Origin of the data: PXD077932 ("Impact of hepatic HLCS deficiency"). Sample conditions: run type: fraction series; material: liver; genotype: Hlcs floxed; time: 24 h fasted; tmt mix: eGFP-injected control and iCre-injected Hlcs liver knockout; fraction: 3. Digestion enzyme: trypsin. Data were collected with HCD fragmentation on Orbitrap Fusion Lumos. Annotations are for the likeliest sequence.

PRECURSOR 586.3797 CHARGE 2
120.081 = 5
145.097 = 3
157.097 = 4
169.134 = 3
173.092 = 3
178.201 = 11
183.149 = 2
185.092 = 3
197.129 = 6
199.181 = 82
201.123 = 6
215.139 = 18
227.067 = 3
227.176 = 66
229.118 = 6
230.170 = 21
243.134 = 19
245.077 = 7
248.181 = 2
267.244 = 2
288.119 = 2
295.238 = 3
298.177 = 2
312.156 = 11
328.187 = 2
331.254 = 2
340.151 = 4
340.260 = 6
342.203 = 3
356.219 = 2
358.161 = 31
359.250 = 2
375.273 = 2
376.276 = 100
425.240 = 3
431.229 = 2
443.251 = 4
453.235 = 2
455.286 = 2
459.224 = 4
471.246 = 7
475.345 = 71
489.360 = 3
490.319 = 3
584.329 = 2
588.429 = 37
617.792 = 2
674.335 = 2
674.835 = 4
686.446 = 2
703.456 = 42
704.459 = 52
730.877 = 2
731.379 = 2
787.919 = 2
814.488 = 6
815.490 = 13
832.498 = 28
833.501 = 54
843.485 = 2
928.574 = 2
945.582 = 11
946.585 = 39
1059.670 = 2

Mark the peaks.
376.28 y1 +K[+229.1629] | 475.35 y2 +V | 588.43 y3 +L | 703.46 y4 +D | 832.50 y5 +E | 945.58 y6 +L | 227.18 b2 +LL | 340.26 b3 +L | 584.33 b5 +ED | 359.25 y1-NH3 | 814.49 y5-H2O | 199.18 a2 | 201.12 int. DL-CO | 215.14 int. LE-CO | 227.07 int. ED-H2O | 229.12 int. DL | 243.13 int. LE | 245.08 int. ED | 328.19 int. DLV | 340.15 int. LED-H2O | 356.22 int. LLE | 358.16 int. LED | 471.25 int. LLED | 230.17 whole tag

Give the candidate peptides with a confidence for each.
LLLEDLVK[+229.1629]
Match confidence: secure
Alternatives: none close